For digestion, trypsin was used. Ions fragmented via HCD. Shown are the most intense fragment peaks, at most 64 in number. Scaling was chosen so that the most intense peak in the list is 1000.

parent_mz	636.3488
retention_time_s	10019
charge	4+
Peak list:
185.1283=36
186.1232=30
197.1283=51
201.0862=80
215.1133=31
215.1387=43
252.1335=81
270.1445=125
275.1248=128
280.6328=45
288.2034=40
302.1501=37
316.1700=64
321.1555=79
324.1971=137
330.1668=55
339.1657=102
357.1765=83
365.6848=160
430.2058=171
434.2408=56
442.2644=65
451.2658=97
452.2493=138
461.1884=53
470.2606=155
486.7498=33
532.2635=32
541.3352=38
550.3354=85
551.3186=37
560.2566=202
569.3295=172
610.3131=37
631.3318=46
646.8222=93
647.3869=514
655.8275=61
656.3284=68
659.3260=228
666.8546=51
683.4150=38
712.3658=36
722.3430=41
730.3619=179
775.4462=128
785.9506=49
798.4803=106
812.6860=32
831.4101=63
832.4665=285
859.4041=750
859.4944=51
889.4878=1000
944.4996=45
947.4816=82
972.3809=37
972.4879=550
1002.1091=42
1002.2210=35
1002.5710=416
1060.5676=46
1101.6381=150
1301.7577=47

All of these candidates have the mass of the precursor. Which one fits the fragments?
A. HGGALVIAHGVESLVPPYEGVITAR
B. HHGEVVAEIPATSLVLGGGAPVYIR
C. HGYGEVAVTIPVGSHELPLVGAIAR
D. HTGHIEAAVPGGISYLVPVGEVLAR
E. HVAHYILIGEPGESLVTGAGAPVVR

B; HHGEVVAEIPATSLVLGGGAPVYIR.

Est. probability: 99%
Peak labels:
- 889.4878: y9+
- 859.4041: b8+
- 972.4879: b9+
- 647.3869: y5+
- 1002.5710: y10+
- 832.4665: y8+
- 659.3260: b6+
- 560.2566: b5+
- 730.3619: b7+
- 569.3295: internal PATSLV
- 430.2058: b8++
- 365.6848: b7++
- 470.2606: internal PATSL
- 1101.6381: y11+
- 324.1971: y5++
- 275.1248: b2+
- 775.4462: y7+
- 270.1445: internal PAT
- 451.2658: y3+
- 550.3354: y4+
- 357.1765: internal PATS
- 252.1335: internal PAT-H2O
- 201.0862: internal AE
- 656.3284: b13-H2O++ 13C
- 831.4101: a8+
- 655.8275: b13-H2O++
- 434.2408: y3-NH3+
- 330.1668: b6++
- 461.1884: b4+
- 197.1283: internal PV
- 785.9506: y16++
- 1301.7577: y13+
- 631.3318: a6+
- 944.4996: a9+
- 280.6328: b5++
- 288.2034: y2+
- 551.3186: y11++
- 486.7498: b9++
- 532.2635: a5+